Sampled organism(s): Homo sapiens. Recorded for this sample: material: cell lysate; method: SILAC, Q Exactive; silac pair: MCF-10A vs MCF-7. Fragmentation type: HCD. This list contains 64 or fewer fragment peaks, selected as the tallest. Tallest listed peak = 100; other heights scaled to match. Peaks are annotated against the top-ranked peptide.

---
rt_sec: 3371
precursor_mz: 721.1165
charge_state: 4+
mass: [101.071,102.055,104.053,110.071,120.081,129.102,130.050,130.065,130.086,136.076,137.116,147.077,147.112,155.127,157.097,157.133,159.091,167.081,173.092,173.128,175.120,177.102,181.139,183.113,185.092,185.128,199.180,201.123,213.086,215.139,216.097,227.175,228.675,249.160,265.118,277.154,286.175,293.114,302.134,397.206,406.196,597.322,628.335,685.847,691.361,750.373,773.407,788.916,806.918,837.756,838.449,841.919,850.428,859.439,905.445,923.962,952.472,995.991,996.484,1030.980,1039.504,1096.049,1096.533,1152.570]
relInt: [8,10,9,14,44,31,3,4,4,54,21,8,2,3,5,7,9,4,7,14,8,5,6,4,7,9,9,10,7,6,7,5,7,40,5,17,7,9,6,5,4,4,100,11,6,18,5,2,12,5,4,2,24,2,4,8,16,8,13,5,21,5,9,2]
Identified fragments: {"y1": 175.120, "y10^2": 628.335, "y11^2": 685.847, "y12^2": 750.373, "y13^2": 806.918, "y14^2": 850.428, "y15^2": 923.962, "y16^2": 952.472, "y17^2": 995.991, "y18^2": 1039.504, "y19^2": 1096.049, "b2": 277.154, "b3": 406.196, "b6": 691.361, "y14-17^2": 841.919, "y18-17^2": 1030.980, "a2": 249.160, "AL-28 internal": 157.133, "TA internal": 173.092, "LS-28 internal": 173.128, "LS-18 internal": 183.113, "DP-28 internal": 185.092, "AL internal": 185.128, "LL-28 internal": 199.180, "LS internal": 201.123, "DP internal": 213.086, "LL internal": 227.175, "YE-28 internal": 265.118, "TAL internal": 286.175, "YE internal": 293.114, "ETA internal": 302.134, "immonium Q": 101.071, "immonium E": 102.055, "immonium H": 110.071, "immonium F": 120.081, "immonium Y": 136.076, "y17^2 iso1": 996.484}
Proposed peptides:
#1 LYETALLSSGFSLEDPQTHANRIYR (0.99)
Formula: C128H197N35O41; Theoretical neutral mass: 2880.4406 Da; Precursor neutral mass: 2880.437 Da